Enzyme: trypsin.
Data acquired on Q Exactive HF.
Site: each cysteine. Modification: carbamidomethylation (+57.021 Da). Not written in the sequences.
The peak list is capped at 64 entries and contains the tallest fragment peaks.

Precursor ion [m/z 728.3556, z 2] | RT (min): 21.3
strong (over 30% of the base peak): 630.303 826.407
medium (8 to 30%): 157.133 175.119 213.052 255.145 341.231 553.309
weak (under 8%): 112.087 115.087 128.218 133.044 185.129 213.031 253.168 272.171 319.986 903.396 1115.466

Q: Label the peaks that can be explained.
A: y1 at 175.119; y2 at 272.171; y5 at 630.303; y8 at 903.396; y10 at 1115.466; b2 at 185.129; b3 at 341.231; b5 at 553.309; b8 at 826.407; y2-NH3 at 255.145; a2 at 157.133; R-NH3 immonium at 112.087; C(cam) immonium at 133.044

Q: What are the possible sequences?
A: ALRPDASDPTCPR
Confidence: firm, 99%

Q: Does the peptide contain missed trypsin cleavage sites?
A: No.

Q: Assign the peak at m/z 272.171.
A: m/z 272.171 is labelled y2, which refers to the last 2 residues (PR), charge 1+.